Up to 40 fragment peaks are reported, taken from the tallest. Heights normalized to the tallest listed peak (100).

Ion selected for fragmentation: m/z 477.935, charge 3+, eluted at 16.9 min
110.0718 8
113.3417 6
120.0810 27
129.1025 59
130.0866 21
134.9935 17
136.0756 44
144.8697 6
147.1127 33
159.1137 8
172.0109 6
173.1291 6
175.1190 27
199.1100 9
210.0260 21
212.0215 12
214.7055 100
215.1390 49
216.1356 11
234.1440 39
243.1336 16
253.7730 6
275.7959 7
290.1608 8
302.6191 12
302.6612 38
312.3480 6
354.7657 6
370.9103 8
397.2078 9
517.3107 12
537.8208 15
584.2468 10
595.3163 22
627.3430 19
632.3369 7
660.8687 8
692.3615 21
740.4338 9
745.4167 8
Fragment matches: 129.1025 y(1)-H2O | 215.1390 a(2) | 136.0756 immonium Y | 234.1440 y(2) | 147.1127 y(1) | 595.3163 y(5) | 130.0866 y(1)-NH3 | 692.3615 y(6) | 627.3430 b(5) | 243.1336 b(2) | 537.8208 y(9) 2+ | 216.1356 y(2)-H2O | 740.4338 b(6) | 397.2078 y(3) | 199.1100 y(3) 2+
First choice: LEDLRIPPTYSK
Confidence: 99%
Next best: none found
Elemental formula: C65H106N16O20
Monoisotopic mass: 1430.7769 Da
Matched intensity: 50%
Bonds covered: 8 of 11
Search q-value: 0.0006

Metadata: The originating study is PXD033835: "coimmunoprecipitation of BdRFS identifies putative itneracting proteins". This sample is of Brachypodium distachyon origin. Conditions of this sample: material: leaf; health: healthy; extract: co-immunoprecipitation eluate, in-gel trypsin digest. Digestion of the proteins employed trypsin. Spectra were acquired by HCD fragmentation; the instrument was Q Exactive HF.